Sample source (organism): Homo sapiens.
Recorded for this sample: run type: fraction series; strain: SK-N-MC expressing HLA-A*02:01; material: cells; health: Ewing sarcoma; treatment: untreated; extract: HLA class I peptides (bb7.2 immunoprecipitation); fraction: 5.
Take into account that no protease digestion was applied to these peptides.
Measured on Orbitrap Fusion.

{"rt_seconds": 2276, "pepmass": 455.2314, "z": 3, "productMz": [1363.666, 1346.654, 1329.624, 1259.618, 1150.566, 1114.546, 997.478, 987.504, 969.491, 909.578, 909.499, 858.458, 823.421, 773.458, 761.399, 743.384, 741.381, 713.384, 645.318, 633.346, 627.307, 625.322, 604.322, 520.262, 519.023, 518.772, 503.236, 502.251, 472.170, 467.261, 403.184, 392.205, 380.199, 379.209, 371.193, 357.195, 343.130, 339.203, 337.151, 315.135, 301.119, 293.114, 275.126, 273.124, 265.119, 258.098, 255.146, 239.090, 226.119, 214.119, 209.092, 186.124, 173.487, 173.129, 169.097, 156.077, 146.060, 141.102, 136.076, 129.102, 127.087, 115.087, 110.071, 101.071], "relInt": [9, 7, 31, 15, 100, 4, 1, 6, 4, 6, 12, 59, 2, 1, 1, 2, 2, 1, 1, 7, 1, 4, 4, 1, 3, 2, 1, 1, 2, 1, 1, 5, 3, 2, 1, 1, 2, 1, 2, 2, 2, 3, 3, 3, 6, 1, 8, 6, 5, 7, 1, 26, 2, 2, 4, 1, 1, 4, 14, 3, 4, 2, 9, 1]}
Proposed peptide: NVYEPQLQHHV
Confidence: 0.99
PTMs: none
Molecular formula: C61H90N18O18
Bonds covered: 9 of 10
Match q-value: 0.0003
Protein's organism: Homo sapiens
Measured neutral mass: 1362.672 Da
Order not fixed by the main ion series: H10-V11
What each peak is: 101.071 -> immonium Q, 110.071 -> immonium H, 136.076 -> immonium Y, 186.124 -> a2, 214.119 -> b2, 226.119 -> int PQ, 255.146 -> y2, 265.119 -> int YE-CO, 275.126 -> int HH, 293.114 -> int YE, 339.203 -> int PQL, 379.209 -> int LQH, 392.205 -> y3, 403.184 -> int QHH, 467.261 -> int PQLQ, 502.251 -> y4-H2O, 503.236 -> y4-NH3, 520.262 -> y4, 604.322 -> int PQLQH, 625.322 -> y10 2+, 633.346 -> y5, 741.381 -> int PQLQHH, 761.399 -> y6, 858.458 -> y7, 969.491 -> y8-H2O, 987.504 -> y8, 1150.566 -> y9